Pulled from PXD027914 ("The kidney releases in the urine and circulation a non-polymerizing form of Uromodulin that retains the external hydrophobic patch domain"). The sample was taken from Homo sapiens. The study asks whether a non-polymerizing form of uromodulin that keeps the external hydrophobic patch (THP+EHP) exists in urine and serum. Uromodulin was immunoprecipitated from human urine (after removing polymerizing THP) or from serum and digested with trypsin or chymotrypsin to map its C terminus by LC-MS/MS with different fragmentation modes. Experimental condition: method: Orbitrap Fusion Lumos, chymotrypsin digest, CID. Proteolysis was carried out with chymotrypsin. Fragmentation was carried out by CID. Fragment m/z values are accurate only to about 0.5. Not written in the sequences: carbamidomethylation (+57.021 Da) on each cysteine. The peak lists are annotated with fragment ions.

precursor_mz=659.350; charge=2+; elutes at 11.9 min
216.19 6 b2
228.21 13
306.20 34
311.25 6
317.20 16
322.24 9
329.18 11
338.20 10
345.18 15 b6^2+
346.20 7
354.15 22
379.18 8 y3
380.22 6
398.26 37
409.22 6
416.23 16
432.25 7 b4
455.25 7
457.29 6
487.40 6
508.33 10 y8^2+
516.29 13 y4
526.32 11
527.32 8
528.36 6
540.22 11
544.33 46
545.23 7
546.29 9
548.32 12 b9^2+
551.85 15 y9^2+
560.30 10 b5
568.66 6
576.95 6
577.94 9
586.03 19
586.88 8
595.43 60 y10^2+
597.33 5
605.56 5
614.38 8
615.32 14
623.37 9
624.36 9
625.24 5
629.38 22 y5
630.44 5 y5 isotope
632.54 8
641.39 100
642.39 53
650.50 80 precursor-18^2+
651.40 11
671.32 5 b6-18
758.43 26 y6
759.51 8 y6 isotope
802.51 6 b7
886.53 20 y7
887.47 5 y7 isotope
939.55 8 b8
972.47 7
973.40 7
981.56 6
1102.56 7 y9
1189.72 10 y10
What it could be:
#1 KSSEKELHRGF, probability 99%
Elemental formula: C57H92N18O18
Theoretical neutral mass: 1316.6837 Da
Matched intensity: 37%
Backbone bonds with an ion: 9 of 10
Protein's organism: Homo sapiens